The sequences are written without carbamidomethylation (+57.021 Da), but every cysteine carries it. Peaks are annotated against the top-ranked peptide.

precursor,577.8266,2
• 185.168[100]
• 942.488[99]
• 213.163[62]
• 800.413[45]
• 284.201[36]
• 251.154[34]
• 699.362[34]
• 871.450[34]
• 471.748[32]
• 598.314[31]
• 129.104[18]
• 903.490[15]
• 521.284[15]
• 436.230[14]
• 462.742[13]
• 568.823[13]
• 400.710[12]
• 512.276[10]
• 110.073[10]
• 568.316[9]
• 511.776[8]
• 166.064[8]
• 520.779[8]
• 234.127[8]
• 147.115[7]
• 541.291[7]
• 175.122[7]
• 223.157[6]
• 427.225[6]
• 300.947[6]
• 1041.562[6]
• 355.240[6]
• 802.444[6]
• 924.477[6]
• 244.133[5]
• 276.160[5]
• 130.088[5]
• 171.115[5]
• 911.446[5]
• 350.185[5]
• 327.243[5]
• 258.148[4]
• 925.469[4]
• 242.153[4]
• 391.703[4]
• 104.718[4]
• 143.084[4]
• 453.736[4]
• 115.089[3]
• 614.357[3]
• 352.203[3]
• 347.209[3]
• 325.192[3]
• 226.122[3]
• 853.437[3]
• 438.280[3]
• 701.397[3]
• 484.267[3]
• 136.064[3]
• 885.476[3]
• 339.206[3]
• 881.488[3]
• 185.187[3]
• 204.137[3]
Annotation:
110.073: imm H
115.089: int AA-CO
143.084: int AA
171.115: int VA
175.122: y1+
185.168: a2+
213.163: b2+
226.122: int AAT-H2O
242.153: int VAA
244.133: int AAT
284.201: b3+
327.243: a4+
347.209: y3+
350.185: y7++
355.240: b4+
391.703: y8-H2O++
400.710: y8++
427.225: y9-H2O++
436.230: y9++
438.280: b5-H2O+
462.742: y10-H2O++
471.748: y10++
484.267: y4+
512.276: y11-H2O++
521.284: y11++
541.291: y5+
568.823: precursor-H2O++
598.314: y6+
614.357: b7+
699.362: y7+
800.413: y8+
853.437: y9-H2O+
871.450: y9+
924.477: y10-H2O+
925.469: y10-NH3+
942.488: y10+
1041.562: y11+
Call: IVAATTGGHTAR [99%]
Modified residues: none | Theoretical neutral mass: 1153.6204 Da | Explained intensity: 78% | Cleavages seen: 10 of 11 | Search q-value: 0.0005 | Protein: Pyruvate kinase (pyk, A0A1D2LXA8) | Residues: 376-387 | Precursor neutral mass: 1153.639 Da

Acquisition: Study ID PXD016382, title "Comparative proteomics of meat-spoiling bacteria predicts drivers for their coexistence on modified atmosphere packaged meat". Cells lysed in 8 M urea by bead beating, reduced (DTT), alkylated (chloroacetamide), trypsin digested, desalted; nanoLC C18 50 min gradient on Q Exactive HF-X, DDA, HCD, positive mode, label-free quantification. Conditions of this sample: material: bacterial cells; medium: meat simulation medium; time: exponential growth phase. The digesting enzyme was trypsin. These are HCD spectra acquired on Q Exactive HF-X.